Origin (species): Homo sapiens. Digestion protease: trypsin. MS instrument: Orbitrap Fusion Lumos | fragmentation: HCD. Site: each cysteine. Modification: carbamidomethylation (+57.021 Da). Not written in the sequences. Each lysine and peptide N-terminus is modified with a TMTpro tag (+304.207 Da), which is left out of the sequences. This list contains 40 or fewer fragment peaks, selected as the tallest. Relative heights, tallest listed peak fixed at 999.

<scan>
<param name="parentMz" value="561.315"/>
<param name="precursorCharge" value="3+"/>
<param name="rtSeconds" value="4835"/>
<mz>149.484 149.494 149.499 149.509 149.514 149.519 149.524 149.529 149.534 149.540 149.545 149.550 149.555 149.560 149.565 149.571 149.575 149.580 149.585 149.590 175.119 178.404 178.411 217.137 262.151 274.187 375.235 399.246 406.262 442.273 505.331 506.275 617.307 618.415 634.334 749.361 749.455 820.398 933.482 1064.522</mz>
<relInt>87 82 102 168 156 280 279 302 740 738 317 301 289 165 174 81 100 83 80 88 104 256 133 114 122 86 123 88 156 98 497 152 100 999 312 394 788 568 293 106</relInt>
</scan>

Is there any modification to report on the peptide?
None.

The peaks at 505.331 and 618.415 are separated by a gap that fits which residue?
The peaks are 113.084 apart, matching leucine or isoleucine (L/I) with residue mass 113.084.

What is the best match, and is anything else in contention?
TVLMLADQMISR, 0.99

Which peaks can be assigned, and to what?
mz,ion
175.119,y1
262.151,y2
375.235,y3
406.262,b1
505.331,b2
506.275,y4
617.307,y5-NH3
618.415,b3
634.334,y5
749.361,y6
749.455,b4
820.398,y7
933.482,y8
1064.522,y9

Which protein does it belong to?
Casein kinase I isoform alpha-like (CSNK1A1L, Q8N752), residues 112 to 123; the same sequence is also encoded elsewhere (other genes: 1).

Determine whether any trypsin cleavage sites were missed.
Zero missed sites.

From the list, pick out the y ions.
y1, y2, y3, y4, y5, y6, y7, y8 and y9.